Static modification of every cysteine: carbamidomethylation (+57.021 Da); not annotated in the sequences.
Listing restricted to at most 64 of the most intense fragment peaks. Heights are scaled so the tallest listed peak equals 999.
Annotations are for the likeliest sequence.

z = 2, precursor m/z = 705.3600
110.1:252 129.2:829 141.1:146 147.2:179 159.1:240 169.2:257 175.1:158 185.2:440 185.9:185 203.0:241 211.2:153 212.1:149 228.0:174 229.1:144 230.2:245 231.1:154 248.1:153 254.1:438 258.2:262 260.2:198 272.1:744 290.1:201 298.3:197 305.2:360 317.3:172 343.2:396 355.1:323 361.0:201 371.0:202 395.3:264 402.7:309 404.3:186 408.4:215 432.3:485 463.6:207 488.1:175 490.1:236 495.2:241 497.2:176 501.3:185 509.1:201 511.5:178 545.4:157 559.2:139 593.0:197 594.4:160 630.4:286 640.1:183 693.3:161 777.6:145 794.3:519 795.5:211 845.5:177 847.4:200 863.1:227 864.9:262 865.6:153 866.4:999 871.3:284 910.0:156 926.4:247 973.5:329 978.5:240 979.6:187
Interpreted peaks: y1-H2O 129.2, y1 147.2, a2 175.1, b2 203.0, b3-H2O 272.1, b3 290.1, y3 305.2, b4 361.0, b5 432.3, b6 545.4, y7 693.3, y8 794.3, y9-H2O 847.4, y9 865.6, y10 978.5, y10 isotope 979.6
Candidate: DSSAALATSTSLSAK, 99%
Elemental formula: C57H100N16O25; Matched intensity: 30%; Bond coverage: 9 of 14; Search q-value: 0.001; Neutral mass: 1408.705 Da; Order not shown by the fragments: D1-S2, S9-L12, S13-A14

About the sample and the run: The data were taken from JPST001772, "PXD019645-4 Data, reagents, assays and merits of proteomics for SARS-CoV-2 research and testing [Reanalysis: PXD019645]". For digestion, trypsin was used. MS instrument: Orbitrap Fusion Lumos. Fragments were measured at unit resolution, so match them within 0.5 m/z.